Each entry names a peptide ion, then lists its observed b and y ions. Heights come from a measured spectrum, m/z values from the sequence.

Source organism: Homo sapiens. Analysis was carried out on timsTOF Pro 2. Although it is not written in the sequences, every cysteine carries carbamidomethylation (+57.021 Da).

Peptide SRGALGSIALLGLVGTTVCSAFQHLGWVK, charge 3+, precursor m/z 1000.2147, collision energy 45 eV
407.233[956] <b9(2+)>
432.261[359] <y3>
463.775[512] <b10(2+)>
485.283[94] <b5>
489.282[94] <y4>
520.317[999] <b11(2+)>
542.305[410] <b6>
543.298[316] <y9(2+)>
548.827[418] <b12(2+)>
586.814[290] <y10(2+)>
602.366[222] <y5>
605.369[606] <b13(2+)>
629.337[85] <b7>
654.904[179] <b14(2+)>
666.830[410] <y11(2+)>
716.364[427] <y12(2+)>
739.425[196] <y6>
742.421[179] <b8>
813.458[435] <b9>
817.411[120] <y14(2+)>
845.922[452] <y15(2+)>
867.484[171] <y7>
926.542[461] <b10>
951.998[282] <y17(2+)>
980.509[196] <y18(2+)>
1014.552[367] <y8>
1037.051[188] <y19(2+)>
1039.626[367] <b11>
1085.589[324] <y9>
1096.647[265] <b12>
1172.621[478] <y10>
1185.654[188] <y22(2+)>
1199.139[427] <b24(2+)>
1209.731[213] <b13>
1255.681[478] <b25(2+)>
1257.681[196] <y24(2+)>
1308.800[205] <b14>
1332.652[435] <y11>
1365.821[85] <b15>
1377.231[384] <b27(2+)>
1426.766[94] <b28(2+)>
1431.720[222] <y12>
1466.869[94] <b16>
1532.768[179] <y13>
1633.816[299] <y14>
1690.837[350] <y15>

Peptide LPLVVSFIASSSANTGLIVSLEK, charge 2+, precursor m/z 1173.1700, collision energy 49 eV
389.239[446] <y3>
423.297[659] <b4>
476.271[510] <y4>
522.365[999] <b5>
575.340[117] <y5>
609.397[648] <b6>
688.424[457] <y6>
756.465[234] <b7>
801.508[138] <y7>
858.529[117] <y8>
869.549[680] <b8>
940.587[244] <b9>
1073.620[106] <y10>
1144.657[404] <y11>
1231.689[266] <y12>
1318.721[478] <y13>
1405.753[117] <y14>
1476.790[244] <y15>
1487.810[106] <b15>
1544.832[255] <b16>
1589.875[106] <y16>

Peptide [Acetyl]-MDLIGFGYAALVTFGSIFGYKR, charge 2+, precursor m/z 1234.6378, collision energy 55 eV
402.169[464] <b3>
515.253[446] <b4>
572.275[660] <b5>
927.505[999] <y8>
1175.621[196] <y10>
1387.773[446] <y12>

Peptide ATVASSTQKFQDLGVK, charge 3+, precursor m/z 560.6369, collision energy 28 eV
246.181[552] <y2>
416.287[353] <y4>
430.230[118] <b5>
531.314[364] <y5>
582.325[999] <y10(2+)>
625.841[717] <y11(2+)>
659.372[141] <y6>
669.357[870] <y12(2+)>
704.875[917] <y13(2+)>
754.409[835] <y14(2+)>
804.933[329] <y15(2+)>
806.441[423] <y7>
874.463[835] <b9>
934.536[388] <y8>
1062.594[129] <y9>
1163.642[247] <y10>
1250.674[118] <y11>